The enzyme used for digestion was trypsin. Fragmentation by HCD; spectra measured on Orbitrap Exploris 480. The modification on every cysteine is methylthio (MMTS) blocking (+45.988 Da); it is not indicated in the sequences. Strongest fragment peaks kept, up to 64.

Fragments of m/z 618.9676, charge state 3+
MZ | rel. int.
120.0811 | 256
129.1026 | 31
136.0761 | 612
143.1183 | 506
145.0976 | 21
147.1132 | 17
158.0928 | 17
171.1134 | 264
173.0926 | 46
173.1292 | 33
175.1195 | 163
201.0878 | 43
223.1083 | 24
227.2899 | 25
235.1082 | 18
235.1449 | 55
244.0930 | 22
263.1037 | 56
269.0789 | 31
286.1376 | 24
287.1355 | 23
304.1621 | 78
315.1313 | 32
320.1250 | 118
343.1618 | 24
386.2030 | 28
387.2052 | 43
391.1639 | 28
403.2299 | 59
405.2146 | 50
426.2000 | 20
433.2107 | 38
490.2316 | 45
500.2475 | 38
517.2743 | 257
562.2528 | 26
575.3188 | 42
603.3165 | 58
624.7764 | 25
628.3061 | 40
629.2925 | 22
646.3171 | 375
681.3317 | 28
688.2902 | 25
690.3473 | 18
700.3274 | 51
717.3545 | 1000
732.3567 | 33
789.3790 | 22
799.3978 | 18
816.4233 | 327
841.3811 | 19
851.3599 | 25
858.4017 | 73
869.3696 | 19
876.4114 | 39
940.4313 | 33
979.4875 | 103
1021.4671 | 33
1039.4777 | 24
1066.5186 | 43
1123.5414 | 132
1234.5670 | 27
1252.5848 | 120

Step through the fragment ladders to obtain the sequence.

In neutral form, the 3+ precursor at m/z 618.9676 has a mass of 1853.881 Da.

y ladder as read from the C-terminus, with water plus a proton (19.018) as the base:
y1 175.1195: +156.1017 = R
y2 304.1621: +129.0426 = E
y3 403.2299: +99.0678 = V
y4 517.2743: +114.0444 = N
y5 646.3171: +129.0428 = E
y6 717.3545: +71.0374 = A
y7 816.4233: +99.0688 = V
y8 979.4875: +163.0642 = Y
y9 1066.5186: +87.0311 = S
y10 1123.5414: +57.0228 = G
y11 1252.5848: +129.0434 = E
Subtracting the last y ion from MH+: 602.30 = a stretch of undetermined residues

We read the b series from the N-terminus, starting from a proton (1.007):
b2 171.1134: +170.1061 = possibly A + V, or G + L/I (order not shown)
b4 433.2107: +262.0973 = possibly C(+45.99) + L/I, or D + F, or M + M (order not shown)
b5 490.2316: +57.0209 = G
b6 603.3165: +113.0849 = L/I
b7 732.3567: +129.0402 = E
b8 789.3790: +57.0223 = G
b9 876.4114: +87.0324 = S
b10 1039.4777: +163.0663 = Y

From these steps alone: <170.1061><262.0973>GLEGSYVAENVER. L is written for L/I.

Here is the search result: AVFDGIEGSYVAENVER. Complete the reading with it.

Gap 170.1061 -> AV (170.106)
Gap 262.0973 -> FD (262.095)
Total: 1853.880 Da calculated, 1853.881 Da from the precursor.

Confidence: confident, 99%
Peak labels:
120.0811: immonium F
136.0761: immonium Y
143.1183: a2
158.0928: y1-NH3
171.1134: b2
173.0926: AE-CO internal
175.1195: y1
201.0878: AE internal
235.1082: FD-CO internal
244.0930: EN internal
263.1037: FD internal
287.1355: y2-NH3
304.1621: y2
315.1313: AEN internal
320.1250: FDG internal
343.1618: ENV internal
386.2030: y3-NH3
403.2299: y3
405.2146: a4
433.2107: b4
490.2316: b5
500.2475: y4-NH3
517.2743: y4
575.3188: a6
603.3165: b6
628.3061: y5-H2O
629.2925: y5-NH3
646.3171: y5
700.3274: y6-NH3
717.3545: y6
732.3567: b7
789.3790: b8
799.3978: y7-NH3
816.4233: y7
858.4017: b9-H2O
876.4114: b9
979.4875: y8
1021.4671: b10-H2O
1039.4777: b10
1066.5186: y9
1123.5414: y10
1234.5670: y11-H2O
1252.5848: y11